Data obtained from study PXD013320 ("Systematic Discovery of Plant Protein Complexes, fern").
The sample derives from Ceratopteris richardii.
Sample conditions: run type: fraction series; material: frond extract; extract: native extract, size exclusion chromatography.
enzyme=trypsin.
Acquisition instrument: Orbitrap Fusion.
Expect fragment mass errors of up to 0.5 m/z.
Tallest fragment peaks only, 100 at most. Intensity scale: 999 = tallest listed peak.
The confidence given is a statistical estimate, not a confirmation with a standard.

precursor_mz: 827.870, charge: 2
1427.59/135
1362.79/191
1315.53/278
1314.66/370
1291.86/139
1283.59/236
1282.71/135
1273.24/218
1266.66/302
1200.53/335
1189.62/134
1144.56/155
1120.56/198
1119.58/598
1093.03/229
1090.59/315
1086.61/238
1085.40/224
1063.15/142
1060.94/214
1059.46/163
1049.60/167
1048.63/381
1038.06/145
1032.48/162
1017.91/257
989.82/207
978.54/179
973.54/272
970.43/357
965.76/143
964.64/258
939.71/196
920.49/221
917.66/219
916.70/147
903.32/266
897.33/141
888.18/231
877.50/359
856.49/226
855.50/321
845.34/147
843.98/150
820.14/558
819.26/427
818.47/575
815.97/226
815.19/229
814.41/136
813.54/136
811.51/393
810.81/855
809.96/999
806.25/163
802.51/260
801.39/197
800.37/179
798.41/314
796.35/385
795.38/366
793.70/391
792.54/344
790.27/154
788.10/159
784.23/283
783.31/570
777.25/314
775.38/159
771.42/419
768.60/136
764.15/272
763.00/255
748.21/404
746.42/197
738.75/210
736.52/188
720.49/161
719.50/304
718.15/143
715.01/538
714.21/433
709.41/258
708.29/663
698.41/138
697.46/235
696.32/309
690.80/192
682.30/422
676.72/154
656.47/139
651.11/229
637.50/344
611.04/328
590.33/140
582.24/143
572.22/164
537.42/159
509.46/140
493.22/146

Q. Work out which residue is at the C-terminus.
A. It is arginine (R).

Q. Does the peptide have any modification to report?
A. No, there is none to report.

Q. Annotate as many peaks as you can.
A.
  708.29 y8
  783.31 b7-NH3
  771.42 y15^2+
  1314.66 y13
  970.43 y10
  1200.53 y12
  855.50 y9
  784.23 b7-NH3 isotope
  1315.53 y13 isotope
  709.41 y8 isotope
  856.49 y9 isotope
  1085.40 y11
  800.37 b7
  1144.56 b11-H2O
  493.22 y5
  1427.59 y14

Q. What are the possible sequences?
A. LNLNDDDFGGTSSSGR (confidence 99%)